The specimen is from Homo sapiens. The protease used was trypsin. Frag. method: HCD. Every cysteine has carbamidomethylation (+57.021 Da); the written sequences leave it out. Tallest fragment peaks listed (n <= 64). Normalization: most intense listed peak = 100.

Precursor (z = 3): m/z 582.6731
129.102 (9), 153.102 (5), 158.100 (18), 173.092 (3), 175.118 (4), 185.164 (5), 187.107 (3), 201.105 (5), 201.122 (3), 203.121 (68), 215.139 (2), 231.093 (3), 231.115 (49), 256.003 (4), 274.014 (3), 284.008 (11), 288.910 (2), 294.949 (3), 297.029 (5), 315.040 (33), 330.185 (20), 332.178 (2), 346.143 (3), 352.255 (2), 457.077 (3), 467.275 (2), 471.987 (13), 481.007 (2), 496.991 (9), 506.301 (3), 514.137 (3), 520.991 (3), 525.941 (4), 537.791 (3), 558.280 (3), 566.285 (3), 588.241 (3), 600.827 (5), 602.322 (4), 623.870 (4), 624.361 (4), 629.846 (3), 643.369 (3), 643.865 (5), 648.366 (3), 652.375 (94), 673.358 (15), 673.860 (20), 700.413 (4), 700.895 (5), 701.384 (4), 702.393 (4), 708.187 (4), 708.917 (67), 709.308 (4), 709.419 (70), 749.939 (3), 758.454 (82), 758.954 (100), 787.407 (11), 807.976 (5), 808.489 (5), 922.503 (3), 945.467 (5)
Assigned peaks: y1 +R 175.118 | y6 648.366 | y12++ 623.870 | y13++ +G 652.375 | y14++ +L 708.917 | y15++ +V 758.454 | y16++ +V 807.976 | b2 +MV 231.115 | b3 +V 330.185 | y13-H2O++ 643.369 | y13-NH3++ 643.865 | y14-NH3++ 700.413 | y15-NH3++ 749.939 | a2 203.121 | internal-VS 187.107 | internal-SI 201.122 | y14++ isotope 709.419 | y15++ isotope 758.954
Possible peptides:
#1 MVVLGASRVGKSSIVSR: 90%
Formula: C74H136N24O22S; Precursor mass error: -0.4 ppm; Bond coverage: 7 of 16; Organism: Homo sapiens; Neutral mass: 1744.997 Da